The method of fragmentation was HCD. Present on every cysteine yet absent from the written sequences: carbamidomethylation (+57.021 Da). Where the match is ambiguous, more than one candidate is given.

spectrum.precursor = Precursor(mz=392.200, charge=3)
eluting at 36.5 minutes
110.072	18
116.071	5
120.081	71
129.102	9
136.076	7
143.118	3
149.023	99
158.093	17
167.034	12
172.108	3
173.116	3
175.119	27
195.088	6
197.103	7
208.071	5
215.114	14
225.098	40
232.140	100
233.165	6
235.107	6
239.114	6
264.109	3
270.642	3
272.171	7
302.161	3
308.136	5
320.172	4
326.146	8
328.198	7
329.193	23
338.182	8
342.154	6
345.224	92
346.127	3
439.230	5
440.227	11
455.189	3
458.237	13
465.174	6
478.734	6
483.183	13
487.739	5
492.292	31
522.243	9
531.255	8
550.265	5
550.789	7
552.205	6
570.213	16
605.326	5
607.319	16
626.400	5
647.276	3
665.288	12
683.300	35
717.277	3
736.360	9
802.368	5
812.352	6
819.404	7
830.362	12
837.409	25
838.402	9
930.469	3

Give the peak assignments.
imm H 110.072
imm F 120.081
y1-17 158.093
y3^2 173.116
y1 175.119
SH-28 internal 197.103
y2-17 215.114
SH internal 225.098
y2 232.140
HT internal 239.114
SHT-18 internal 308.136
b3-18 320.172
SHT internal 326.146
y3-17 328.198
b3 338.182
b6^2 342.154
y3 345.224
TQ(+0.98)D internal 346.127
b4 439.230
SHTQ(+0.98) internal 455.189
y8-18^2 478.734
HTQ(+0.98)D internal 483.183
y8^2 487.739
y4 492.292
y9^2 531.255
b5-18 550.265
y5 607.319
b6-18 665.288
b6 683.300
y6 736.360
a7 802.368
b7-18 812.352
y7-18 819.404
b7 830.362
y7 837.409

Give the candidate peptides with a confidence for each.
LSHTQ(+0.98)DFLGR (confidence 0.99)